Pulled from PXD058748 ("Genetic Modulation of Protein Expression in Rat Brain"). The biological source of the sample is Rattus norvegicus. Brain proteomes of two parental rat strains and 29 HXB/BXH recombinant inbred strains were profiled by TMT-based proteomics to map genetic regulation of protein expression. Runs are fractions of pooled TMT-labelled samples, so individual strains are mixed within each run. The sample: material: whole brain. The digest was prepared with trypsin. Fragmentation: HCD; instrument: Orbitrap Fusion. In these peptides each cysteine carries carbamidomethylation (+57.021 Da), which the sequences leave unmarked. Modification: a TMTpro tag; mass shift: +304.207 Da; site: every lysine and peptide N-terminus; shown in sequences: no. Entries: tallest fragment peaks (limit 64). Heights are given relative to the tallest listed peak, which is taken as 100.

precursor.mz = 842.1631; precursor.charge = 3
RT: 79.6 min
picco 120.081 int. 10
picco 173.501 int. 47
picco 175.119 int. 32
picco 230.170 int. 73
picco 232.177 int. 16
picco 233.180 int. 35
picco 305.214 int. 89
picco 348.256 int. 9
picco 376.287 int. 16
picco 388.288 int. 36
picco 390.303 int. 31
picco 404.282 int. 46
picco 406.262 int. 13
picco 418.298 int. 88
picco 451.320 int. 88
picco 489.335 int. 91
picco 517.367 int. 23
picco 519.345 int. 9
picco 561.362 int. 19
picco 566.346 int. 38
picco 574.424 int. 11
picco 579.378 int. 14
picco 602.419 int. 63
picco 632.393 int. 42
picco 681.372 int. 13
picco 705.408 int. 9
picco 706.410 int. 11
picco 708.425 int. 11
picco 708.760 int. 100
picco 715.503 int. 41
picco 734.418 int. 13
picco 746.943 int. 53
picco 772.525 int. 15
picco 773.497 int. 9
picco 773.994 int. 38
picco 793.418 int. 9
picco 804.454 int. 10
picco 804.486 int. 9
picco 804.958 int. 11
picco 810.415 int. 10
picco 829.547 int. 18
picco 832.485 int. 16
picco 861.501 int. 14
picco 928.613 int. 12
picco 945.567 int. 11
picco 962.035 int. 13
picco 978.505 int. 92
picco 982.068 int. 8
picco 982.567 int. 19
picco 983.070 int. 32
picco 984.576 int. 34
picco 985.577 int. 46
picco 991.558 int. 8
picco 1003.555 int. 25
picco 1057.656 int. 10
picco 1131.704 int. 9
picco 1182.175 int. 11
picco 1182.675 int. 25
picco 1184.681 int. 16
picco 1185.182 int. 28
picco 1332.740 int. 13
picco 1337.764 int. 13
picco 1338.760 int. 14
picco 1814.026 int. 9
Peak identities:
451.320: y1
566.346: y2
681.372: y3
810.415: y4
978.505: y6
734.418: y8^2
962.035: y13^2
418.298: b1
489.335: b2
602.419: b3
715.503: b4
772.525: b5
829.547: b6
928.613: b7
1057.656: b8
773.994: b10^2
390.303: a1
574.424: a3
305.214: whole tag
Putative peptide: LAILGGVEGKPAEDDK (prob. 99%)
Modifications: only the fixed ones | Formula: C94[13C]21H193N21[15N]6O34 | Monoisotopic mass: 2523.4730 Da | Intensity explained: 43% | Backbone bonds with an ion: 13 of 15 | Order not fixed by the main ion series: G9-K10, P11-A12